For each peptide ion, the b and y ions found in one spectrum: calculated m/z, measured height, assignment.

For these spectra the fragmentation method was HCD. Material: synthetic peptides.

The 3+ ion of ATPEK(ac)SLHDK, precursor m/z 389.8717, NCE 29
147.113 28 y1
173.092 39 b2
200.103 2 y3++
262.140 29 y2
385.214 9 y6++
399.199 28 y3
449.735 8 y7++
498.261 100 y8++
512.283 7 y4
599.315 21 y5
769.409 32 b7
898.463 28 y7

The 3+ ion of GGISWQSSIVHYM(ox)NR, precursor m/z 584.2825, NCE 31
115.050 3 b2
175.119 20 y1
228.134 35 b3
315.166 28 b4
368.663 17 y5++
418.198 7 y6++
436.197 8 y3
501.246 4 b5
518.256 20 y8++
561.772 60 y9++
599.261 32 y4
625.801 64 y10++
718.841 44 y11++
736.320 53 y5
762.357 100 y12++
818.899 7 y13++
835.388 38 y6
948.472 12 y7
1035.504 5 y8
1122.536 29 y9

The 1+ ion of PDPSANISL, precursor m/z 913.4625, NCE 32
213.087 39 b2
219.134 3 y2
310.140 7 b3
332.218 1 y3
397.172 25 b4
446.261 2 y4
468.209 38 b5
517.298 2 y5
582.252 100 b6
695.336 61 b7
701.383 59 y7
782.368 9 b8
816.410 2 y8

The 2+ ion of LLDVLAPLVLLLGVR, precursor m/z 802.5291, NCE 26
227.175 7 b2
331.209 4 y3
342.202 20 b3
441.271 21 b4
490.337 4 y9++
554.355 12 b5
557.377 1 y5
625.392 23 b6
670.461 5 y6
769.529 2 y7
979.666 100 y9
1050.703 43 y10
1163.787 27 y11
1262.856 4 y12
1377.883 9 y13

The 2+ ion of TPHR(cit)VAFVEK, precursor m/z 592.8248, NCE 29
147.113 8 y1
199.108 3 b2
276.155 7 y2
336.167 3 b3
375.224 3 y3
493.775 100 y8++
522.292 2 y4
542.301 9 y9++
592.320 2 b5
593.329 20 y5
663.357 1 b6
692.398 14 y6
810.426 2 b7
849.483 6 y7
909.494 2 b8
986.542 5 y8
1038.537 2 b9

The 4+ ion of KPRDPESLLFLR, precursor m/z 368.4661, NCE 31
175.119 40 y1
218.139 6 y3++
249.145 2 b4++
288.203 47 y2
362.193 9 b6++
382.256 1 b3
405.709 30 b7++
435.271 100 y3
448.254 18 y11+++
462.251 26 b8++
497.283 10 b4
518.793 2 b9++
548.355 15 y4
723.378 6 b6
810.410 12 b7
923.495 6 b8

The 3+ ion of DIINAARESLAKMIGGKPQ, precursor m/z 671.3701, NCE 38
147.076 20 y1
229.118 30 b2
244.129 100 y2
342.202 6 b3
372.224 4 y3
429.246 4 y4
429.747 5 y8++
456.245 2 b4
485.751 1 b9++
486.267 28 y5
527.282 2 b5
599.351 23 y6
707.380 14 b13++
707.895 7 y13++
730.392 18 y7
743.414 2 y14++
754.421 3 b7
763.922 2 b14++
778.932 3 y15++
835.954 8 y16++
858.487 4 y8
883.463 4 b8
884.991 3 b17++
892.496 7 y17++
929.524 2 y9
970.495 8 b9
1083.579 10 b10
1154.616 20 b11
1282.711 4 b12

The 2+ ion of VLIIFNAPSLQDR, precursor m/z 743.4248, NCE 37
175.119 27 y1
213.160 100 b2
290.146 4 y2
326.244 32 b3
358.190 2 y6++
418.204 3 y3
439.328 3 b4
531.289 3 y4
618.321 5 y5
715.373 66 y6
786.410 27 y7
900.453 44 y8
1047.522 67 y9
1160.606 35 y10
1273.690 10 y11

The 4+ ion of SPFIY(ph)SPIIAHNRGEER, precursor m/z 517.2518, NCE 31
175.119 7 y1
185.092 7 b2
299.814 4 y7+++
304.162 9 y2
323.493 3 y8+++
332.160 5 b3
361.188 6 y9+++
380.688 3 y6++
431.234 6 y11+++
445.245 4 b4
449.218 14 y7++
484.736 51 y8++
490.226 1 y4
541.279 100 y9++
578.949 6 y14+++
597.821 13 y10++
627.972 5 y15+++
646.347 17 y11++
688.274 10 b5
689.863 12 y12++
775.306 18 b6
811.378 16 y13++
985.443 5 b8